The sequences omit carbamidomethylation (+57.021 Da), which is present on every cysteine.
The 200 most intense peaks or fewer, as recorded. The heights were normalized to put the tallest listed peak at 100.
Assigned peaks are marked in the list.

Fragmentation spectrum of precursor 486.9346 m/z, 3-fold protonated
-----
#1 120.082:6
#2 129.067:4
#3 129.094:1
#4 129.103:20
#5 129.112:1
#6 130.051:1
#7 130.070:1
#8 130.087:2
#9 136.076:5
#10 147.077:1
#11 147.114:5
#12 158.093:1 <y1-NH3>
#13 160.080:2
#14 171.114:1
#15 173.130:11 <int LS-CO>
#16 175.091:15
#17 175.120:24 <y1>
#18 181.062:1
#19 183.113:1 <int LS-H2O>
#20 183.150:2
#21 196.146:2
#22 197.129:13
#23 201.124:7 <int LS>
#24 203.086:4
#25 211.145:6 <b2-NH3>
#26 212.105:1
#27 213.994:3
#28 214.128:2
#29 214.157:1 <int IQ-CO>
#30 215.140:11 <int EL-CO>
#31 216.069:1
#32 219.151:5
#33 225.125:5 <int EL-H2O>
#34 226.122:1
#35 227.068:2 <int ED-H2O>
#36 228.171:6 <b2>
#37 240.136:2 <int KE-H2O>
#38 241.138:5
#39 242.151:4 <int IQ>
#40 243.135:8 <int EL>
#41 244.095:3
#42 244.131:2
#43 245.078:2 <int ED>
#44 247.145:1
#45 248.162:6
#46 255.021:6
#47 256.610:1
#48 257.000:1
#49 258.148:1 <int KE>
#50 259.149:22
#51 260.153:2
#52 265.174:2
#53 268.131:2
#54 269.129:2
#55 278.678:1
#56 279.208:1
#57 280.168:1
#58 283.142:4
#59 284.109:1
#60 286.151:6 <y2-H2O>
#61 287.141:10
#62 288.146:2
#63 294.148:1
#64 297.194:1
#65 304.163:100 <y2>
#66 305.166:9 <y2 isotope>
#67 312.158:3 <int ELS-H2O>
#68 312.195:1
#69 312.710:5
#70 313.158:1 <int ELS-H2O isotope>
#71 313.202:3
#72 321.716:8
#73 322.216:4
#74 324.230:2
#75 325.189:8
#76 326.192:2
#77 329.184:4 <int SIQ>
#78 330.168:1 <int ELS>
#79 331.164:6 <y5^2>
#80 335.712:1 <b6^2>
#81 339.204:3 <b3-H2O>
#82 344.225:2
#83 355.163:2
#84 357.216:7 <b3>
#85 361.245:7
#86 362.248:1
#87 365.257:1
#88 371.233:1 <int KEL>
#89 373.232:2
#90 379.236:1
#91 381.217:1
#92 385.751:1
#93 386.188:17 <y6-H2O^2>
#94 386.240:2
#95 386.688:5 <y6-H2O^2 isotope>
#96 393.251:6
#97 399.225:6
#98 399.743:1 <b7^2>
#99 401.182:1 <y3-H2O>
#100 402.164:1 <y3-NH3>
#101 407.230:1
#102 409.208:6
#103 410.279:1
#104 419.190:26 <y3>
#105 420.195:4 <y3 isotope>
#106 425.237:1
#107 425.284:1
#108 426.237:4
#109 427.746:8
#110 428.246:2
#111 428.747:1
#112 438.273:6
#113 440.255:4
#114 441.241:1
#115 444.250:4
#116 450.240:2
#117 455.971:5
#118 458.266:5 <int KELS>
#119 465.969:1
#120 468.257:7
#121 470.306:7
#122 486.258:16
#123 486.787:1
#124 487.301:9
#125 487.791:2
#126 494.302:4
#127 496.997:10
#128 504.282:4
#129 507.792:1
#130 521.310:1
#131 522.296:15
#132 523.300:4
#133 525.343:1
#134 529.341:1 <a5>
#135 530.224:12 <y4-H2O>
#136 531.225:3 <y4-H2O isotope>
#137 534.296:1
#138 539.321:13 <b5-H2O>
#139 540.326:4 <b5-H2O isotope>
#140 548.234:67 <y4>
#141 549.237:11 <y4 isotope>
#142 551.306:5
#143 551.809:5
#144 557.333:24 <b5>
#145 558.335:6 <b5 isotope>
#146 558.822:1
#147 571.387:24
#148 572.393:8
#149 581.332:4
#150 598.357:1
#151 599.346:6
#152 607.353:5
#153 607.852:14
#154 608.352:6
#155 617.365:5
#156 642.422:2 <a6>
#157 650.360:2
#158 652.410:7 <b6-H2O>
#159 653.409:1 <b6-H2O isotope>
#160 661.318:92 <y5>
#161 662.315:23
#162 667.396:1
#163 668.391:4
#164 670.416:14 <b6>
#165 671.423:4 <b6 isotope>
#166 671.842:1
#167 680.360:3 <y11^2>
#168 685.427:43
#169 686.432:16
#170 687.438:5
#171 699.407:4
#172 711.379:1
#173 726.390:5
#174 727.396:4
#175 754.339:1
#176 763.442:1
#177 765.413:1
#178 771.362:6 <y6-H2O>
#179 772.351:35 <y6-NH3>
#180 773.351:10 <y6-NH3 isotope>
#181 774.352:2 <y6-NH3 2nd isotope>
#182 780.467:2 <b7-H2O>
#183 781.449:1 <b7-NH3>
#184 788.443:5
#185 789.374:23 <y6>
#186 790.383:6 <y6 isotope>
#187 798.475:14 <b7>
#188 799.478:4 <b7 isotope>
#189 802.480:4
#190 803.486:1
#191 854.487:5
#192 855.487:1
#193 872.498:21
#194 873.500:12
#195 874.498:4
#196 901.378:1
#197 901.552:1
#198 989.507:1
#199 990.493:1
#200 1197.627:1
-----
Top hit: VKELSIQIEDER, very high, 99%
Formula: C62H107N17O23; Calculated mass: 1457.7726 Da; Mass error: +6.4 ppm; Bond coverage: 10 of 11; Protein's organism: Homo sapiens; Order not fixed by the main ion series: L4-S5

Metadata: Sample source (organism): Homo sapiens. The proteins were cleaved with trypsin. Frag. method: HCD.